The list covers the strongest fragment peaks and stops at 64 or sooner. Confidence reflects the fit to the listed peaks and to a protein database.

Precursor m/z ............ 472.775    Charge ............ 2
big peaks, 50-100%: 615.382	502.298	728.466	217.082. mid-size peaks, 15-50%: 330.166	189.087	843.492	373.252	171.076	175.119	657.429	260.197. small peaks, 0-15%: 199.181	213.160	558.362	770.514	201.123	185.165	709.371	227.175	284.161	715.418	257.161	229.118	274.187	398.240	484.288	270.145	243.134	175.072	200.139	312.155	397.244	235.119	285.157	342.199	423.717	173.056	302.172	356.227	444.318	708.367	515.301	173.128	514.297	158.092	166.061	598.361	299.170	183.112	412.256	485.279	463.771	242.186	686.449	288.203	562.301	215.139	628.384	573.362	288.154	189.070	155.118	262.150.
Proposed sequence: TDLLEVVR
Match confidence: 99%
Other candidates: none
Modifications: none
Formula: C41H73N11O14
Source protein: Glutamate synthase [NADPH] large chain (gltB, O67512)
Residues: 1180-1187
Organism: Aquifex aeolicus
Measured neutral mass: 943.535 Da
Order taken from the database: none
Assigned peaks: 158.092 is y(1)-NH3; 175.119 is y(1); 189.087 is a(2); 199.181 is int LL-CO; 201.123 is int DL-CO; 215.139 is int LE-CO; 217.082 is b(2); 227.175 is int LL; 229.118 is int DL; 243.134 is int LE; 257.161 is y(2)-NH3; 274.187 is y(2); 302.172 is a(3); 312.155 is b(3)-H2O; 330.166 is b(3); 342.199 is int DLL; 356.227 is y(3)-NH3; 373.252 is y(3); 463.771 is p-H2O^2; 484.288 is y(4)-H2O; 502.298 is y(4); 598.361 is y(5)-NH3; 615.382 is y(5); 728.466 is y(6); 843.492 is y(7)

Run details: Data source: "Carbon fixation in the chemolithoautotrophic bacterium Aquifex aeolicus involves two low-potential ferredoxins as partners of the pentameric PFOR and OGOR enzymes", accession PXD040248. Origin (species): Aquifex aeolicus. Recorded for this sample: strain: VF5; material: cells; medium: SME mineral medium with thiosulfate under H2/CO2; time: late exponential phase; extract: total protein extract (5% SDS), S-Trap digestion. Protease used: trypsin. Acquisition details: instrument Q Exactive, fragmentation HCD.